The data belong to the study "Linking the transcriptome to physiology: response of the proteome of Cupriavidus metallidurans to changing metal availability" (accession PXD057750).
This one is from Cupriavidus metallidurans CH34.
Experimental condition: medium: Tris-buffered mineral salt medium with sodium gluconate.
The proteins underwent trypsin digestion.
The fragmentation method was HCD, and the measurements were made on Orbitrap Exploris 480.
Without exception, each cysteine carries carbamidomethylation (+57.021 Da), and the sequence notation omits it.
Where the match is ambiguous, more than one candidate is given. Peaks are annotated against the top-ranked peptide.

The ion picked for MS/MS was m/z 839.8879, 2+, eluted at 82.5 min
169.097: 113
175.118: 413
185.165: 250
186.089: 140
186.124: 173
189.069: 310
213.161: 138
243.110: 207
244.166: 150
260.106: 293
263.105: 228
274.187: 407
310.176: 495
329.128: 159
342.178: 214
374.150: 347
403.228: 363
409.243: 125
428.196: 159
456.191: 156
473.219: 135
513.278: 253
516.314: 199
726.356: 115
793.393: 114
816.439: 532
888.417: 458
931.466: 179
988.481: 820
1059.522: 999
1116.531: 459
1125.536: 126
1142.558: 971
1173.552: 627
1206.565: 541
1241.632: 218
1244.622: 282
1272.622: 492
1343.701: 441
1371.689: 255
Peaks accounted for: 175.118: y1, 274.187: y2, 403.228: y3, 516.314: y4, 816.439: y6, 931.466: y7, 988.481: y8, 1059.522: y9, 1206.565: y10, 189.069: b2, 260.106: b3, 374.150: b4, 473.219: b5, 1142.558: y10-CH4SO, 1241.632: y11-CH4SO, 456.191: b5-NH3, 186.089: int. AN, 243.110: int. GAN, 342.178: int. GANV
Rank 1: MGANVM[Oxidation]AGDNWIEVR
Probability: 99%
PTMs: oxidation on M6
Theoretical neutral mass: 1677.7603 Da
Bond coverage: 12 of 14
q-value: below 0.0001
Protein match: 3-phosphoshikimate 1-carboxyvinyltransferase (aroA, Q1LQH1)
Organism: Cupriavidus metallidurans
Neutral mass: 1677.761 Da
Order taken from the database: M1-G2, N10-W11